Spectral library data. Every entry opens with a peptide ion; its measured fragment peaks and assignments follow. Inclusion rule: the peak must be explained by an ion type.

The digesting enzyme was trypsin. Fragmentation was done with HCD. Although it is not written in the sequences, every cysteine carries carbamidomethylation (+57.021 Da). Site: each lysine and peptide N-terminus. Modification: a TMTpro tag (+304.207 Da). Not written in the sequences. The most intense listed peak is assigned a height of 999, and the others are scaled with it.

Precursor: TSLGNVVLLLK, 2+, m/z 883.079
305.21	249	intact tag
313.19	113	int. NVV
406.26	375	b1
451.32	999	y1
493.29	331	b2
564.40	672	y2
578.38	121	a3
606.38	317	b3
663.40	209	b4
677.49	535	y3
777.44	720	b5
790.57	535	y4
848.52	198	a6
874.07	90	precursor-H2O^2+
874.57	140	precursor-NH3^2+
876.51	886	b6
889.64	307	y5
975.58	930	b7
988.71	96	y6
1088.66	783	b8
1159.78	164	y8
1201.75	480	b9
1314.83	210	b10
1359.89	100	y10
Reliability: confident

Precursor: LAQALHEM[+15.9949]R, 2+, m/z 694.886
110.07	57	imm H
175.12	67	y1
258.16	104	y2-CH4SO
305.21	36	intact tag
322.15	38	y2
390.30	41	a1
418.30	80	b1
469.79	40	b6^2+
489.34	39	b2
524.26	24	y4-CH4SO
534.31	49	b7^2+
617.39	44	b3
662.89	999	precursor-CH4SO^2+
688.43	80	b4
708.38	25	y6-CH4SO
801.52	107	b5
836.44	24	y7-CH4SO
907.47	96	y8-CH4SO
910.58	31	a6
938.58	38	b6
1039.62	20	a7
1067.62	37	b7
Reliability: confident

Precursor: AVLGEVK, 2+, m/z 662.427
305.21	590	intact tag
348.26	239	a1
376.25	999	b1
447.33	171	a2
451.32	906	y1
475.32	863	b2
550.39	410	y2
560.41	62	a3
588.40	538	b3
645.43	200	b4
679.43	127	y3
736.45	594	y4
774.47	600	b5
845.54	64	a6
849.54	418	y5
873.53	360	b6
948.61	242	y6
Reliability: confident

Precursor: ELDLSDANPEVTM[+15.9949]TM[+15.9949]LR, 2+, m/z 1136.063
175.12	233	y1
305.21	172	intact tag
406.26	141	a1
434.26	608	b1
547.34	230	b2
662.37	913	b3
775.45	263	b4
819.44	100	y7-CH4SO
862.48	137	b5
977.51	486	b6
1045.54	190	y9-CH4SO
1048.55	208	b7
1104.06	999	precursor-CH4SO^2+
1162.59	525	b8
1230.62	217	y11-CH4SO
1388.69	103	b10
1432.67	109	y13-CH4SO
1545.76	151	y14-CH4SO
Reliability: confident